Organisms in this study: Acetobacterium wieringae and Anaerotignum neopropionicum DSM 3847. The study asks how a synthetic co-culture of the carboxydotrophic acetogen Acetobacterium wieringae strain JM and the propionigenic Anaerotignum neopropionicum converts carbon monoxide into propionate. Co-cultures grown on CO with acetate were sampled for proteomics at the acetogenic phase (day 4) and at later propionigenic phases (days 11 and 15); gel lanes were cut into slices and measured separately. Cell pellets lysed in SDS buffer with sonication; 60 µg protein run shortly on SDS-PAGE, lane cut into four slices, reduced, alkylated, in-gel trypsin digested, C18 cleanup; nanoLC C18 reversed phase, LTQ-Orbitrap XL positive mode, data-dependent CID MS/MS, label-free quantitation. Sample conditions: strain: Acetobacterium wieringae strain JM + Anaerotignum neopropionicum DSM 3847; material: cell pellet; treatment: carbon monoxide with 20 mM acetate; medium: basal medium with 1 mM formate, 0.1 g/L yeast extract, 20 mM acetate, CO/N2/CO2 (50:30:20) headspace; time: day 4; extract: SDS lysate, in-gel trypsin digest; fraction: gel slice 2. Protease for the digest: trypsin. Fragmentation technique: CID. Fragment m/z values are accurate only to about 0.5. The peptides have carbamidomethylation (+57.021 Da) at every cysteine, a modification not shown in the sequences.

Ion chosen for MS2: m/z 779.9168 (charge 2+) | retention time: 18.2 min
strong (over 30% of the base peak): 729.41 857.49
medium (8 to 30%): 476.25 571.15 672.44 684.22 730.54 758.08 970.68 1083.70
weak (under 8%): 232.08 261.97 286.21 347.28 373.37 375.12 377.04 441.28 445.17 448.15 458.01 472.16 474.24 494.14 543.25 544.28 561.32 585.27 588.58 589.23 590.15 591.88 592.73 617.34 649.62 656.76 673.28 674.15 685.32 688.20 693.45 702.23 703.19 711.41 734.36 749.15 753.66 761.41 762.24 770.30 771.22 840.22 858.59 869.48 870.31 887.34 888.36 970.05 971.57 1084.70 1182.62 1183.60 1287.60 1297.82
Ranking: {"TCDVILKGPTTTPR": "99%"}
Molecular formula: C66H115N19O22S; Error: +0.4 ppm; Intensity explained: 77%; Bonds covered: 7 of 13; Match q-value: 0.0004; Measured neutral mass: 1557.819 Da; Residues the ladder does not order: T1-C2, P9-R14
Ions assigned:
- 672.44: y6
- 729.41: y7
- 857.49: y8
- 970.68: y9
- 1083.70: y10
- 591.88: y11(2+)
- 1297.82: y12
- 377.04: b3
- 476.25: b4
- 589.23: b5
- 702.23: b6
- 887.34: b8
- 458.01: b4-H2O
- 571.15: b5-H2O
- 684.22: b6-H2O
- 448.15: a4
- 590.15: b5 M+1
- 673.28: y6 M+1
- 685.32: b6-H2O M+1
- 703.19: b6 M+1
- 730.54: y7 M+1
- 858.59: y8 M+1
- 888.36: b8 M+1
- 971.57: y9 M+1
- 1084.70: y10 M+1